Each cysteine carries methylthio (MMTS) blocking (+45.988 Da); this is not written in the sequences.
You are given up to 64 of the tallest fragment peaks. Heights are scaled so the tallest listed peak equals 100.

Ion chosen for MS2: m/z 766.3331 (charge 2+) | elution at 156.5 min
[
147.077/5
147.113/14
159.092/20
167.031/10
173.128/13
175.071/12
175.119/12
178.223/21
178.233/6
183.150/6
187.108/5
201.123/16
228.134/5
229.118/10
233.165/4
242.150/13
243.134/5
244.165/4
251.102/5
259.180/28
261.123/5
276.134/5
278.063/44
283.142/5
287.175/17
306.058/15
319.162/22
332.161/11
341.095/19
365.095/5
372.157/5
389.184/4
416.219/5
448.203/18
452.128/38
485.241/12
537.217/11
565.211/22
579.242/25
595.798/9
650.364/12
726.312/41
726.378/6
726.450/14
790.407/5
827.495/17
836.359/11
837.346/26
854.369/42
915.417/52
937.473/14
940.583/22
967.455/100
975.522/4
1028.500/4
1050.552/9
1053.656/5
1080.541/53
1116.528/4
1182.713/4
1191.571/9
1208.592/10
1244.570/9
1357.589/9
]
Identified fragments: {"147.113": "y1 +K", "319.162": "y3 +GD", "448.203": "y4 +E", "579.242": "y5 +M", "726.312": "y6 +F", "854.369": "y7 +Q", "967.455": "y8 +I", "1080.541": "y9 +I", "1208.592": "y10 +Q", "1357.589": "y11 +C", "175.071": "b2 +SS", "452.128": "b4 +CQ", "565.211": "b5 +I", "836.359": "y7-H2O", "837.346": "y7-NH3", "1191.571": "y10-NH3", "595.798": "y10-H2O++", "306.058": "b3-H2O", "147.077": "a2", "537.217": "a5", "242.150": "internal QI", "276.134": "internal QF", "278.063": "internal CQ", "365.095": "internal SCQ"}
Peptide matches:
1) SSCQIIQFMEGDK (99%)
PTMs: only the fixed ones; Calculated monoisotopic mass: 1530.6517 Da; Precursor mass error: -0.0 ppm; Explained intensity: 56%; Cleavages seen: 10 of 12; Organism: Mus musculus; Precursor neutral mass: 1530.652 Da; Order not fixed by the main ion series: G11-D12

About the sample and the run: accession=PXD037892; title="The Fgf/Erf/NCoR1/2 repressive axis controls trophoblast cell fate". The sample comes from Mus musculus. The sample: strain: TSGFP trophoblast stem cell line; material: trophoblast stem cells; genotype: Tbl1x-3xFlag overexpression; treatment: PD0325901; dose: 3 µM; extract: anti-FLAG co-immunoprecipitation of nuclear extract, on-bead digest; method: Orbitrap Fusion Lumos. Proteolytic enzyme: trypsin. How were the ions fragmented? By HCD.